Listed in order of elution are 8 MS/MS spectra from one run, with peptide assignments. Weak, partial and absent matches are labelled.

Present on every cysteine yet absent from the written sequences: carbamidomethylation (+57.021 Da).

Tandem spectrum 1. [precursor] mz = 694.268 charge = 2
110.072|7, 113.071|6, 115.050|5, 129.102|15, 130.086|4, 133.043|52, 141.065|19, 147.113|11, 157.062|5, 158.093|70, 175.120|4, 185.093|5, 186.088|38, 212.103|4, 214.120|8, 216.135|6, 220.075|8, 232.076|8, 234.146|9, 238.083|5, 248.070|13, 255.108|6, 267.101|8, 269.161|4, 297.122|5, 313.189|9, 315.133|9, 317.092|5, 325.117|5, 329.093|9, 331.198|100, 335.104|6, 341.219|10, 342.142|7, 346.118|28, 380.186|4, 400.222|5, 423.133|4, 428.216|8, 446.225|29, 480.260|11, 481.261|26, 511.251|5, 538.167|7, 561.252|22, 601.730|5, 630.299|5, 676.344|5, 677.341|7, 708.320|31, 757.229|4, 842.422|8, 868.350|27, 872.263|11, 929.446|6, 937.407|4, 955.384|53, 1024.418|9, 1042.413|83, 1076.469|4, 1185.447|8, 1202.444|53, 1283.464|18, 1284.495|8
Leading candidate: NACSSCFDDPSK (secure)
Monoisotopic mass: 1386.5180 Da | Bonds covered: 10 of 11
Peak annotations:
110.072|7 [n/a], 113.071|6 [n/a], 115.050|5 [n/a], 129.102|15 [y1-H2O], 130.086|4 [y1-NH3], 133.043|52 [C(cam) immonium], 141.065|19 [n/a], 147.113|11 [y1], 157.062|5 [n/a], 158.093|70 [a2], 175.120|4 [n/a], 185.093|5 [PS internal], 186.088|38 [b2], 212.103|4 [n/a], 214.120|8 [n/a], 216.135|6 [y2-H2O], 220.075|8 [CS-CO internal], 232.076|8 [AC internal], 234.146|9 [y2], 238.083|5 [n/a], 248.070|13 [CS internal], 255.108|6 [n/a], 267.101|8 [n/a], 269.161|4 [n/a], 297.122|5 [n/a], 313.189|9 [y3-H2O], 315.133|9 [n/a], 317.092|5 [CSS-H2O internal], 325.117|5 [n/a], 329.093|9 [b3-NH3], 331.198|100 [y3], 335.104|6 [CSS internal], 341.219|10 [n/a], 342.142|7 [n/a], 346.118|28 [b3], 380.186|4 [n/a], 400.222|5 [n/a], 423.133|4 [CFD internal], 428.216|8 [y4-H2O], 446.225|29 [y4], 480.260|11 [n/a], 481.261|26 [n/a], 511.251|5 [n/a], 538.167|7 [n/a], 561.252|22 [y5], 601.730|5 [y10^2], 630.299|5 [n/a], 676.344|5 [n/a], 677.341|7 [n/a], 708.320|31 [y6], 757.229|4 [n/a], 842.422|8 [n/a], 868.350|27 [y7], 872.263|11 [n/a], 929.446|6 [n/a], 937.407|4 [n/a], 955.384|53 [y8], 1024.418|9 [n/a], 1042.413|83 [y9], 1076.469|4 [n/a], 1185.447|8 [n/a], 1202.444|53 [y10], 1283.464|18 [n/a], 1284.495|8 [n/a]

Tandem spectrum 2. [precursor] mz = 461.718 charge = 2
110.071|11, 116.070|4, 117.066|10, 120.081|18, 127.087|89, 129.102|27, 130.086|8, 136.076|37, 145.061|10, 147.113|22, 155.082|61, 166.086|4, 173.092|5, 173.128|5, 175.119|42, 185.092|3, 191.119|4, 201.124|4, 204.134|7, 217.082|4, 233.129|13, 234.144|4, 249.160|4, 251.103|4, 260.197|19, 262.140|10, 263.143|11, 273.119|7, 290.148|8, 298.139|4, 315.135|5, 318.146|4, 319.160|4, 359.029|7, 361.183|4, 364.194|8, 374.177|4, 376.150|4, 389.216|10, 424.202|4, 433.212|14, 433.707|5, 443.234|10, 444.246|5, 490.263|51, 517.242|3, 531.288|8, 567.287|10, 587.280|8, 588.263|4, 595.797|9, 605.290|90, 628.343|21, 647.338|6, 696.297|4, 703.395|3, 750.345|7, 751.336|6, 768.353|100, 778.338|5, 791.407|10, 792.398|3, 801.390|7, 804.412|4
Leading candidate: GPYDTVDR (secure)
Monoisotopic mass: 921.4192 Da | Bonds covered: 7 of 7
Peak annotations:
110.071|11 [n/a], 116.070|4 [n/a], 117.066|10 [n/a], 120.081|18 [n/a], 127.087|89 [a2], 129.102|27 [n/a], 130.086|8 [n/a], 136.076|37 [Y immonium], 145.061|10 [n/a], 147.113|22 [n/a], 155.082|61 [b2], 166.086|4 [n/a], 173.092|5 [n/a], 173.128|5 [TV-CO internal], 175.119|42 [y1], 185.092|3 [n/a], 191.119|4 [n/a], 201.124|4 [TV internal], 204.134|7 [n/a], 217.082|4 [DT internal], 233.129|13 [n/a], 234.144|4 [n/a], 249.160|4 [n/a], 251.103|4 [n/a], 260.197|19 [n/a], 262.140|10 [n/a], 263.143|11 [n/a], 273.119|7 [y2-NH3], 290.148|8 [y2], 298.139|4 [n/a], 315.135|5 [n/a], 318.146|4 [b3], 319.160|4 [n/a], 359.029|7 [n/a], 361.183|4 [n/a], 364.194|8 [n/a], 374.177|4 [n/a], 376.150|4 [PYD internal], 389.216|10 [y3], 424.202|4 [y7-H2O^2], 433.212|14 [y7^2], 433.707|5 [n/a], 443.234|10 [n/a], 444.246|5 [n/a], 490.263|51 [y4], 517.242|3 [n/a], 531.288|8 [n/a], 567.287|10 [n/a], 587.280|8 [y5-H2O], 588.263|4 [y5-NH3], 595.797|9 [n/a], 605.290|90 [y5], 628.343|21 [n/a], 647.338|6 [n/a], 696.297|4 [n/a], 703.395|3 [n/a], 750.345|7 [y6-H2O], 751.336|6 [n/a], 768.353|100 [y6], 778.338|5 [n/a], 791.407|10 [n/a], 792.398|3 [n/a], 801.390|7 [n/a], 804.412|4 [n/a]

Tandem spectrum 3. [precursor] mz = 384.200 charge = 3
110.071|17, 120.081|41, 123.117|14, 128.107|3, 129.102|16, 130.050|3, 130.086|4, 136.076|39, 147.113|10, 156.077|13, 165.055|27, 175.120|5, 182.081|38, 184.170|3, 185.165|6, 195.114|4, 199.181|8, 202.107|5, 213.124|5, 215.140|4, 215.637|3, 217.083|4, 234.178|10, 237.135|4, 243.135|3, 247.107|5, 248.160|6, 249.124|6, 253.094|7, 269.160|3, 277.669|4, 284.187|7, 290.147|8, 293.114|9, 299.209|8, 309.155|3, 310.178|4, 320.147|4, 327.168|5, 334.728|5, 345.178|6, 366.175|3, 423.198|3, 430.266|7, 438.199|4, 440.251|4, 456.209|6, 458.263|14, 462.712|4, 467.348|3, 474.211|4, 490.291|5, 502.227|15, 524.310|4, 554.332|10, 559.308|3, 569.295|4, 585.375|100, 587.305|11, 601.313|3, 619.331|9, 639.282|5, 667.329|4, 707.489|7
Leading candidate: LIGEVHPDDR (favoured)
Peak annotations:
110.071|17 [H immonium], 120.081|41 [n/a], 123.117|14 [n/a], 128.107|3 [n/a], 129.102|16 [n/a], 130.050|3 [n/a], 130.086|4 [n/a], 136.076|39 [n/a], 147.113|10 [n/a], 156.077|13 [n/a], 165.055|27 [n/a], 175.120|5 [y1], 182.081|38 [n/a], 184.170|3 [n/a], 185.165|6 [n/a], 195.114|4 [n/a], 199.181|8 [a2], 202.107|5 [n/a], 213.124|5 [n/a], 215.140|4 [n/a], 215.637|3 [n/a], 217.083|4 [n/a], 234.178|10 [n/a], 237.135|4 [n/a], 243.135|3 [n/a], 247.107|5 [n/a], 248.160|6 [n/a], 249.124|6 [n/a], 253.094|7 [n/a], 269.160|3 [n/a], 277.669|4 [n/a], 284.187|7 [n/a], 290.147|8 [y2], 293.114|9 [n/a], 299.209|8 [n/a], 309.155|3 [n/a], 310.178|4 [n/a], 320.147|4 [y5^2], 327.168|5 [n/a], 334.728|5 [n/a], 345.178|6 [n/a], 366.175|3 [n/a], 423.198|3 [n/a], 430.266|7 [n/a], 438.199|4 [n/a], 440.251|4 [n/a], 456.209|6 [n/a], 458.263|14 [n/a], 462.712|4 [y8^2], 467.348|3 [n/a], 474.211|4 [n/a], 490.291|5 [n/a], 502.227|15 [y4], 524.310|4 [n/a], 554.332|10 [n/a], 559.308|3 [n/a], 569.295|4 [n/a], 585.375|100 [n/a], 587.305|11 [n/a], 601.313|3 [n/a], 619.331|9 [n/a], 639.282|5 [y5], 667.329|4 [n/a], 707.489|7 [n/a]

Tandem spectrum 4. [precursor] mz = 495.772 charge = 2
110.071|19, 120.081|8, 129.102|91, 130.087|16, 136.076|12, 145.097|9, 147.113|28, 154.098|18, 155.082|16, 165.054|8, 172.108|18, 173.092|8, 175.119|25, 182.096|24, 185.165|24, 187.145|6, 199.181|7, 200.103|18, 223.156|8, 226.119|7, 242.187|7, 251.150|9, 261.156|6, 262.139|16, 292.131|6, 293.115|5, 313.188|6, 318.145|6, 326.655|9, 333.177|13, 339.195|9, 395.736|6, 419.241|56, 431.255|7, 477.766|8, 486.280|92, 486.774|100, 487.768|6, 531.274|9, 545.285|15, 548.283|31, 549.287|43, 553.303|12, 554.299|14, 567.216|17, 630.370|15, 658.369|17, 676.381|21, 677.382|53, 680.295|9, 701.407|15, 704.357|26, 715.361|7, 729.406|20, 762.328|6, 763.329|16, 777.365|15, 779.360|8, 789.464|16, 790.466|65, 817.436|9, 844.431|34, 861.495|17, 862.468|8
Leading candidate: RPGFSIADK (secure)
Monoisotopic mass: 989.5294 Da | Bonds covered: 4 of 8
Peak annotations:
110.071|19 [n/a], 120.081|8 [F immonium], 129.102|91 [y1-H2O], 130.087|16 [y1-NH3], 136.076|12 [n/a], 145.097|9 [n/a], 147.113|28 [y1], 154.098|18 [n/a], 155.082|16 [n/a], 165.054|8 [n/a], 172.108|18 [n/a], 173.092|8 [n/a], 175.119|25 [n/a], 182.096|24 [n/a], 185.165|24 [n/a], 187.145|6 [n/a], 199.181|7 [n/a], 200.103|18 [n/a], 223.156|8 [n/a], 226.119|7 [n/a], 242.187|7 [n/a], 251.150|9 [n/a], 261.156|6 [n/a], 262.139|16 [y2], 292.131|6 [GFS internal], 293.115|5 [n/a], 313.188|6 [n/a], 318.145|6 [n/a], 326.655|9 [n/a], 333.177|13 [y3], 339.195|9 [n/a], 395.736|6 [n/a], 419.241|56 [n/a], 431.255|7 [n/a], 477.766|8 [n/a], 486.280|92 [n/a], 486.774|100 [n/a], 487.768|6 [n/a], 531.274|9 [n/a], 545.285|15 [b5], 548.283|31 [n/a], 549.287|43 [n/a], 553.303|12 [n/a], 554.299|14 [n/a], 567.216|17 [n/a], 630.370|15 [a6], 658.369|17 [b6], 676.381|21 [n/a], 677.382|53 [n/a], 680.295|9 [n/a], 701.407|15 [a7], 704.357|26 [n/a], 715.361|7 [n/a], 729.406|20 [b7], 762.328|6 [n/a], 763.329|16 [n/a], 777.365|15 [n/a], 779.360|8 [n/a], 789.464|16 [n/a], 790.466|65 [n/a], 817.436|9 [n/a], 844.431|34 [b8], 861.495|17 [n/a], 862.468|8 [n/a]

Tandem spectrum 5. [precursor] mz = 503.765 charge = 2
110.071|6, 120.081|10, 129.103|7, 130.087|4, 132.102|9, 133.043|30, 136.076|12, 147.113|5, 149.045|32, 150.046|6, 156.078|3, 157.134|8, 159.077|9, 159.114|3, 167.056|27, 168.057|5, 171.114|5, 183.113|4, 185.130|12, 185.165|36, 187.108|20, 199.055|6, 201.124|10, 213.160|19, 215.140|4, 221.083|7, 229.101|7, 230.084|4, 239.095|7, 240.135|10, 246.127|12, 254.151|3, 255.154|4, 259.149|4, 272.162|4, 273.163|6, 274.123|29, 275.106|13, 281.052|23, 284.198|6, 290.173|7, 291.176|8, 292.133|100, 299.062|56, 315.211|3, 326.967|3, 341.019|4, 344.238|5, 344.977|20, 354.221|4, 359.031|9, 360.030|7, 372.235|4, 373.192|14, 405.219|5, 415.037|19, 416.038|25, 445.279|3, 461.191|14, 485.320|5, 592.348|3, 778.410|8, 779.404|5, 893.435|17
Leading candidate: IDDAFNLAK (probable)
Monoisotopic mass: 1005.5131 Da | Bonds covered: 5 of 8
Peak annotations:
110.071|6 [n/a], 120.081|10 [F immonium], 129.103|7 [y1-H2O], 130.087|4 [y1-NH3], 132.102|9 [n/a], 133.043|30 [n/a], 136.076|12 [n/a], 147.113|5 [y1], 149.045|32 [n/a], 150.046|6 [n/a], 156.078|3 [n/a], 157.134|8 [n/a], 159.077|9 [n/a], 159.114|3 [n/a], 167.056|27 [n/a], 168.057|5 [n/a], 171.114|5 [n/a], 183.113|4 [n/a], 185.130|12 [n/a], 185.165|36 [n/a], 187.108|20 [n/a], 199.055|6 [n/a], 201.124|10 [a2], 213.160|19 [n/a], 215.140|4 [n/a], 221.083|7 [n/a], 229.101|7 [n/a], 230.084|4 [n/a], 239.095|7 [n/a], 240.135|10 [n/a], 246.127|12 [n/a], 254.151|3 [n/a], 255.154|4 [n/a], 259.149|4 [n/a], 272.162|4 [n/a], 273.163|6 [n/a], 274.123|29 [n/a], 275.106|13 [n/a], 281.052|23 [n/a], 284.198|6 [n/a], 290.173|7 [n/a], 291.176|8 [n/a], 292.133|100 [n/a], 299.062|56 [n/a], 315.211|3 [n/a], 326.967|3 [n/a], 341.019|4 [n/a], 344.238|5 [n/a], 344.977|20 [n/a], 354.221|4 [n/a], 359.031|9 [n/a], 360.030|7 [n/a], 372.235|4 [n/a], 373.192|14 [n/a], 405.219|5 [n/a], 415.037|19 [n/a], 416.038|25 [n/a], 445.279|3 [y4], 461.191|14 [n/a], 485.320|5 [n/a], 592.348|3 [y5], 778.410|8 [y7], 779.404|5 [n/a], 893.435|17 [y8]

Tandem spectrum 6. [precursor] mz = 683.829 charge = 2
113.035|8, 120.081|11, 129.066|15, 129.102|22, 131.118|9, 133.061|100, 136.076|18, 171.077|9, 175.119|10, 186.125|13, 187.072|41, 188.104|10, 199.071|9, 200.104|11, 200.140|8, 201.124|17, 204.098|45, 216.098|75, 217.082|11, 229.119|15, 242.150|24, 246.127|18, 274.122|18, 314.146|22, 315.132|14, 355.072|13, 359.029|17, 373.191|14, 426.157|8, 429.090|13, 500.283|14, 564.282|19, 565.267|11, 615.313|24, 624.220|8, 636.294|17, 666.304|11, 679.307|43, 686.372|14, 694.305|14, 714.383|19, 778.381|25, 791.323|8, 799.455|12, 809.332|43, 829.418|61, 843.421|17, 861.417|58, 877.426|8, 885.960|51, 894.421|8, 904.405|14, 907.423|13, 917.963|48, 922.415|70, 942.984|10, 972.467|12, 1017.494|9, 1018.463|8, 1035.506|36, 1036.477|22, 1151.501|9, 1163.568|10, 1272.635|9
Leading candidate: GKSEYEDILQAN (secure)
Monoisotopic mass: 1365.6412 Da | Bonds covered: 8 of 11
Peak annotations:
113.035|8 [n/a], 120.081|11 [n/a], 129.066|15 [n/a], 129.102|22 [n/a], 131.118|9 [n/a], 133.061|100 [y1], 136.076|18 [Y immonium], 171.077|9 [n/a], 175.119|10 [n/a], 186.125|13 [b2], 187.072|41 [y2-NH3], 188.104|10 [n/a], 199.071|9 [n/a], 200.104|11 [n/a], 200.140|8 [n/a], 201.124|17 [n/a], 204.098|45 [y2], 216.098|75 [n/a], 217.082|11 [n/a], 229.119|15 [n/a], 242.150|24 [n/a], 246.127|18 [n/a], 274.122|18 [n/a], 314.146|22 [y3-H2O], 315.132|14 [y3-NH3], 355.072|13 [n/a], 359.029|17 [n/a], 373.191|14 [n/a], 426.157|8 [n/a], 429.090|13 [n/a], 500.283|14 [n/a], 564.282|19 [n/a], 565.267|11 [b5], 615.313|24 [n/a], 624.220|8 [n/a], 636.294|17 [n/a], 666.304|11 [n/a], 679.307|43 [n/a], 686.372|14 [n/a], 694.305|14 [b6], 714.383|19 [n/a], 778.381|25 [n/a], 791.323|8 [b7-H2O], 799.455|12 [n/a], 809.332|43 [b7], 829.418|61 [n/a], 843.421|17 [n/a], 861.417|58 [n/a], 877.426|8 [n/a], 885.960|51 [n/a], 894.421|8 [a8], 904.405|14 [b8-H2O], 907.423|13 [n/a], 917.963|48 [n/a], 922.415|70 [b8], 942.984|10 [n/a], 972.467|12 [n/a], 1017.494|9 [b9-H2O], 1018.463|8 [b9-NH3], 1035.506|36 [b9], 1036.477|22 [n/a], 1151.501|9 [n/a], 1163.568|10 [b10], 1272.635|9 [n/a]

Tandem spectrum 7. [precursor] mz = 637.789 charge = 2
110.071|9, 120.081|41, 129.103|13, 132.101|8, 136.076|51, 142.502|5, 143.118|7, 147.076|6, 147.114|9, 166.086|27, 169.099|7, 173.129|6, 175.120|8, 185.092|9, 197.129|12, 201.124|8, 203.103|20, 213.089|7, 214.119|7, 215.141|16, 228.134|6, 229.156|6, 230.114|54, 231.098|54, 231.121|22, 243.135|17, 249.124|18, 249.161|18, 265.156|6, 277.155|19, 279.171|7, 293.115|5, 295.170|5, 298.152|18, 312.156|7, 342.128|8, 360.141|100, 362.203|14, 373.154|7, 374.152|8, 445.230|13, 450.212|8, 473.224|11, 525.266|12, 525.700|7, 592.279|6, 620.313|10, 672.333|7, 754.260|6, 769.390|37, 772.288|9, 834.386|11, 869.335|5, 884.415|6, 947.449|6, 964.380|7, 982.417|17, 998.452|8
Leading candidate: EFNDPFYGGTK (secure)
Monoisotopic mass: 1273.5615 Da | Bonds covered: 7 of 10
Peak annotations:
110.071|9 [n/a], 120.081|41 [F immonium], 129.103|13 [y1-H2O], 132.101|8 [n/a], 136.076|51 [Y immonium], 142.502|5 [n/a], 143.118|7 [n/a], 147.076|6 [n/a], 147.114|9 [y1], 166.086|27 [n/a], 169.099|7 [n/a], 173.129|6 [n/a], 175.120|8 [n/a], 185.092|9 [n/a], 197.129|12 [n/a], 201.124|8 [n/a], 203.103|20 [n/a], 213.089|7 [n/a], 214.119|7 [n/a], 215.141|16 [n/a], 228.134|6 [n/a], 229.156|6 [n/a], 230.114|54 [n/a], 231.098|54 [n/a], 231.121|22 [n/a], 243.135|17 [n/a], 249.124|18 [a2], 249.161|18 [n/a], 265.156|6 [n/a], 277.155|19 [n/a], 279.171|7 [n/a], 293.115|5 [n/a], 295.170|5 [n/a], 298.152|18 [n/a], 312.156|7 [n/a], 342.128|8 [n/a], 360.141|100 [n/a], 362.203|14 [y4], 373.154|7 [b3-H2O], 374.152|8 [n/a], 445.230|13 [n/a], 450.212|8 [n/a], 473.224|11 [n/a], 525.266|12 [y5], 525.700|7 [n/a], 592.279|6 [n/a], 620.313|10 [n/a], 672.333|7 [y6], 754.260|6 [n/a], 769.390|37 [y7], 772.288|9 [n/a], 834.386|11 [n/a], 869.335|5 [n/a], 884.415|6 [y8], 947.449|6 [n/a], 964.380|7 [n/a], 982.417|17 [n/a], 998.452|8 [y9]

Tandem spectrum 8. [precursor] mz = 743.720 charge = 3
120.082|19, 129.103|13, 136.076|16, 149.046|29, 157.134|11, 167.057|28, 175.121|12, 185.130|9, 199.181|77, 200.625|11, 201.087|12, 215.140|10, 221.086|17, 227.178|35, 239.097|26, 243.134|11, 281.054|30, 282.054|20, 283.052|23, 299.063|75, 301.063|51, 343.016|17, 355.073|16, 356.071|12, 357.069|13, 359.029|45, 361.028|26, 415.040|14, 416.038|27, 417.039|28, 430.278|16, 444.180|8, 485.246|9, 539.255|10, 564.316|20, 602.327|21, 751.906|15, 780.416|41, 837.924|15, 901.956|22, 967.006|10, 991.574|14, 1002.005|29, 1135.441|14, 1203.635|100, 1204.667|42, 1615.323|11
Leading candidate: IIAEGAN(+0.98)GPTTPDADKIFIER (probable)
Monoisotopic mass: 2228.1325 Da | Bonds covered: 9 of 20
Peak annotations:
120.082|19 [F immonium], 129.103|13 [n/a], 136.076|16 [n/a], 149.046|29 [n/a], 157.134|11 [n/a], 167.057|28 [n/a], 175.121|12 [y1], 185.130|9 [n/a], 199.181|77 [a2], 200.625|11 [n/a], 201.087|12 [n/a], 215.140|10 [n/a], 221.086|17 [n/a], 227.178|35 [b2], 239.097|26 [n/a], 243.134|11 [n/a], 281.054|30 [n/a], 282.054|20 [n/a], 283.052|23 [n/a], 299.063|75 [n/a], 301.063|51 [n/a], 343.016|17 [n/a], 355.073|16 [n/a], 356.071|12 [n/a], 357.069|13 [n/a], 359.029|45 [n/a], 361.028|26 [n/a], 415.040|14 [n/a], 416.038|27 [n/a], 417.039|28 [n/a], 430.278|16 [n/a], 444.180|8 [n/a], 485.246|9 [n/a], 539.255|10 [n/a], 564.316|20 [y4], 602.327|21 [y10^2], 751.906|15 [y13^2], 780.416|41 [y14^2], 837.924|15 [y15^2], 901.956|22 [y17^2], 967.006|10 [n/a], 991.574|14 [y8], 1002.005|29 [y19^2], 1135.441|14 [n/a], 1203.635|100 [y10], 1204.667|42 [n/a], 1615.323|11 [n/a]

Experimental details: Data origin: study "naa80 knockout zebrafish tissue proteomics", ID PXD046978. Sample organism: Danio rerio. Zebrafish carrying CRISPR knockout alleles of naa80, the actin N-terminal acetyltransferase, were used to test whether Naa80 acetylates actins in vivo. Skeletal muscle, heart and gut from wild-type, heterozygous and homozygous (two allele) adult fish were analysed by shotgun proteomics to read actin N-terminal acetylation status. Sample conditions: material: gut; genotype: wild type. Cleavage enzyme: trypsin. Note that the data were acquired on Orbitrap Exploris 480 with HCD fragmentation.